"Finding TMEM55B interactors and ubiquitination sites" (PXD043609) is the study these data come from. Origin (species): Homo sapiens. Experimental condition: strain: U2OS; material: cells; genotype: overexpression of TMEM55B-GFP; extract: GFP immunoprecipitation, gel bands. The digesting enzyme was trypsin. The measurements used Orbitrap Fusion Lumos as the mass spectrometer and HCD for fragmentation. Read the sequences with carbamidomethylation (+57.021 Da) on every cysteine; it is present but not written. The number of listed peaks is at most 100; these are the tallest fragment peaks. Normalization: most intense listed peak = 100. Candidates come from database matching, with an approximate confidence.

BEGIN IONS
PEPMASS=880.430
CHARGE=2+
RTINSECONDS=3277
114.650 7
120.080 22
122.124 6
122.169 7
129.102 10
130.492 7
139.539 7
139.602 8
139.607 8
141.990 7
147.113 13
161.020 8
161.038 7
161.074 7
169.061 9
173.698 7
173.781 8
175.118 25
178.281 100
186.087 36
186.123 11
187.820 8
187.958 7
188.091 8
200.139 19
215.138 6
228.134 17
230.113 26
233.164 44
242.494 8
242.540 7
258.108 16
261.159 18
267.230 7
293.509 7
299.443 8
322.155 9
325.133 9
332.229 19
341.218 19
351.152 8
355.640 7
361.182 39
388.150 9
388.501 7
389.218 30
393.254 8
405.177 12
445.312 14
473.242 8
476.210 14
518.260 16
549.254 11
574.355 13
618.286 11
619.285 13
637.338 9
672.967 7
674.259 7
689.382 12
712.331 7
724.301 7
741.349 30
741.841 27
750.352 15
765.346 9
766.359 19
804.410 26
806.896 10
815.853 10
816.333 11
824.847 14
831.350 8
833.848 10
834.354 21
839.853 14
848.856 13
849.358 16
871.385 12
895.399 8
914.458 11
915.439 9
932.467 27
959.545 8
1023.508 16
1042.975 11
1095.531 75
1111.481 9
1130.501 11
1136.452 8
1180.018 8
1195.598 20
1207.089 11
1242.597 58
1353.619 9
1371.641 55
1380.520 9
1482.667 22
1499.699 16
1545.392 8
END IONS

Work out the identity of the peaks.
120.08,imm F
129.10,y_1-H2O
147.11,y_1
233.16,a_2
261.16,b_2
332.23,y_3
389.22,b_3
405.18,QEF internal
445.31,y_4
518.26,b_4
574.36,y_5
689.38,y_6
741.35,y_12-H2O^2
741.84,y_12-NH3^2
750.35,y_12^2
804.41,y_7
806.90,y_13^2
914.46,y_8-H2O
915.44,y_8-NH3
932.47,y_8
1095.53,y_9
1242.60,y_10
1353.62,y_11-H2O
1371.64,y_11
1482.67,y_12-NH3
1499.70,y_12

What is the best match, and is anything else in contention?
FLQEFYQDDELGKK (99%)

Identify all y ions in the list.
y1, y3, y4, y5, y6, y7, y8, y9, y10, y11, y12 and y13.

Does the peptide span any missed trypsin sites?
The chain stayed uncut after K13, which makes 1.

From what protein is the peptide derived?
DNA replication licensing factor MCM7 (MCM7, P33993), residues 16 to 29.